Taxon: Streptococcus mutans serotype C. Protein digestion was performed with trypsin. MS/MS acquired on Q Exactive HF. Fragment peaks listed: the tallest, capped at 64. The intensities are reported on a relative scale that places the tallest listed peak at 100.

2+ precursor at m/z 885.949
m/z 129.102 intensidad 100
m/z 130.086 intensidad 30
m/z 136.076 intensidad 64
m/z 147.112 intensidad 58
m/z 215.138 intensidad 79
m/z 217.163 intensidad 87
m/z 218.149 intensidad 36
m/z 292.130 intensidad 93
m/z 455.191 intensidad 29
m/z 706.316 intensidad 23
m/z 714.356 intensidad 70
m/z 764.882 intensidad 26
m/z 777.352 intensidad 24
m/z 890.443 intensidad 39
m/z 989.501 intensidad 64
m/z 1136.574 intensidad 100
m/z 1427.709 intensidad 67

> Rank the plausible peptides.
EITPGHFVLATEEEAK (prob. 99%)

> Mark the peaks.
1136.574 = y10 | 129.102 = y1-H2O | 215.138 = a2 | 714.356 = y13(2+) | 1427.709 = y13 | 989.501 = y9 | 147.112 = y1 | 890.443 = y8 | 218.149 = y2 | 130.086 = y1-NH3 | 764.882 = y14(2+) | 777.352 = y7 | 706.316 = y6

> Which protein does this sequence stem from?
Oligopeptide transport ATP-binding protein OppF (oppF, P72479), residues 288 to 303.

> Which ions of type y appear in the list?
y1, y2, y6, y7, y8, y9, y10, y13 and y14.